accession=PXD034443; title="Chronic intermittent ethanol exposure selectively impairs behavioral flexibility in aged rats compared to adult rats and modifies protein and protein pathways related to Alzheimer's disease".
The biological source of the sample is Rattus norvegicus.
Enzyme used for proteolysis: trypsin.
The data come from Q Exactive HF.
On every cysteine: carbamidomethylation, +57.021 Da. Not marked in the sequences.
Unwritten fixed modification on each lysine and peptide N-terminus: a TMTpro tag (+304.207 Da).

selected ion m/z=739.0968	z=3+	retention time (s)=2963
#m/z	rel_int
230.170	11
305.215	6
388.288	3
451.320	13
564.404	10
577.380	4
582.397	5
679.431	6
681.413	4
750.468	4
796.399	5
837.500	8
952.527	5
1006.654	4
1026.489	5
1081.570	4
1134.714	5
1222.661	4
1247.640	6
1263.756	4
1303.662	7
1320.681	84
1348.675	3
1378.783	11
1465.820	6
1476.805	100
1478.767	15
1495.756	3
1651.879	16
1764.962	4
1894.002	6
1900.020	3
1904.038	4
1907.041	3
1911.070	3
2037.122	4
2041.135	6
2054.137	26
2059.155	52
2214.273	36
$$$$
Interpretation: KPTAQEDSADLK 0.99
Modifications: only the fixed ones; Precursor mass error: +0.4 ppm; Explained intensity: 24%; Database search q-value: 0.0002; Organism: Rattus norvegicus
Fragment ions:
305.215 tag ion
451.320 y1
564.404 y2
679.431 y3
750.468 y4
837.500 y5
952.527 y6
1006.654 b4
1081.570 y7
1134.714 b5
1263.756 b6
1378.783 b7
1465.820 b8
1478.767 y11
1651.879 b10
1764.962 b11